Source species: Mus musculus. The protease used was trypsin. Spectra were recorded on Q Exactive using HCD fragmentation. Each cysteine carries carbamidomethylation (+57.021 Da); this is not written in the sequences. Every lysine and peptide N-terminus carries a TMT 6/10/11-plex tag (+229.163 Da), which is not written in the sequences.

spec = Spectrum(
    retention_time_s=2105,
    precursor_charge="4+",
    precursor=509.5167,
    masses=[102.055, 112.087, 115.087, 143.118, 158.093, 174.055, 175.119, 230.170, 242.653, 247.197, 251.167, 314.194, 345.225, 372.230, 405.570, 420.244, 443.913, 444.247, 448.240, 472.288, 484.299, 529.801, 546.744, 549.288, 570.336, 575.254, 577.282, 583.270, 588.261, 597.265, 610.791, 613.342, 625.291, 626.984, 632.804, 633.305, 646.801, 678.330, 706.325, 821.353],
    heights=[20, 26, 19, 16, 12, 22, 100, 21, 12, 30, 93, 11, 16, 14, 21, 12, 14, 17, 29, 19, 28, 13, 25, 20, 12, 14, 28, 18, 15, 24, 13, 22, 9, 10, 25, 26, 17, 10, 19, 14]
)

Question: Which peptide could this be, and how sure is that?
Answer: W(+31.99)EEDRDTVIEGLRR
How sure: 90%

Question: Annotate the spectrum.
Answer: y1 (175.12); y4²⁺ (251.17); y6²⁺ (372.23); y8²⁺ (472.29); y9²⁺ (529.80); y10³⁺ (405.57); y11³⁺ (443.91); b1 (448.24); b2 (577.28); b3 (706.33); b4 (821.35); b6²⁺ (546.74); b7²⁺ (597.27); b8²⁺ (646.80); y1-NH3 (158.09); y2-NH3 (314.19); y4-NH3 (484.30); y4-NH3²⁺ (242.65); y5-NH3 (613.34); b7-H2O²⁺ (588.26); a1 (420.24); a2 (549.29); a3 (678.33); Imm-E (102.06); Imm-R-NH3 (112.09); whole tag (230.17); y11³⁺ M+1 (444.25)

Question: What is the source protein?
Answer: 1-acyl-sn-glycerol-3-phosphate acyltransferase gamma (Agpat3, Q9D517), residues 148 to 161.

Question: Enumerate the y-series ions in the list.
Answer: y1, y4, y6, y8, y9, y10 and y11.